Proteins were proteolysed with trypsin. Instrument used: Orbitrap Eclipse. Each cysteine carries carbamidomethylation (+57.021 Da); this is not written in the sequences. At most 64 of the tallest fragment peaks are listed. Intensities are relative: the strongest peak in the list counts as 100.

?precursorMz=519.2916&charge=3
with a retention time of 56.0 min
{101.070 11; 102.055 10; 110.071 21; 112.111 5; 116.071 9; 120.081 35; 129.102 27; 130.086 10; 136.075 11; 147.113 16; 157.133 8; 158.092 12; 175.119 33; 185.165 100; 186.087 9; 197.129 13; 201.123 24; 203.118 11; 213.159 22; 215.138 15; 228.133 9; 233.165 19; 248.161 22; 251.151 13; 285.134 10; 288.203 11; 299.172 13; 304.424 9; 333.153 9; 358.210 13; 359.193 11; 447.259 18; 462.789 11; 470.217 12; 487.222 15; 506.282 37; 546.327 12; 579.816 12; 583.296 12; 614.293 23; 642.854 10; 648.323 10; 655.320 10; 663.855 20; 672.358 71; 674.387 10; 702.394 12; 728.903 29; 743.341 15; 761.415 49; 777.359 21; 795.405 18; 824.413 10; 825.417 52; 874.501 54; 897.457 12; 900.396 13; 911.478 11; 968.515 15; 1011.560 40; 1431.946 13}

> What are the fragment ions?
101.070 [immonium Q], 110.071 [immonium H], 116.071 [y2-17^2], 120.081 [immonium F], 129.102 [y1-18], 130.086 [y1-17], 147.113 [y1], 158.092 [int(NA-28)], 185.165 [a2], 186.087 [int(NA)], 201.123 [int(LS)], 213.159 [b2], 228.133 [int(LN)], 248.161 [y2], 251.151 [int(HL)], 285.134 [int(FH)], 299.172 [int(LNA)], 358.210 [y3-18], 359.193 [y3-17], 447.259 [y4], 470.217 [int(NAFH)], 506.282 [y9^2], 546.327 [y5], 579.816 [y10^2], 663.855 [y12-17^2], 672.358 [y12^2], 674.387 [y6], 728.903 [y13^2], 761.415 [y7], 874.501 [y8], 1011.560 [y9]

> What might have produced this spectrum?
VLNAFHLSQVAQTK
Conf.: secure
Could also be: none

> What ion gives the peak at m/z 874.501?
Peak at m/z 874.501, assigned y8: the last 8 residues (LSQVAQTK), charge 1+.

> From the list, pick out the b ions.
b2.

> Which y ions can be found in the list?
y1, y2, y4, y5, y6, y7, y8, y9, y10, y12 and y13.

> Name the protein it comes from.
Homeodomain-like domain protein (TGME49_233160, A0A125YTX0), residues 1338 to 1351.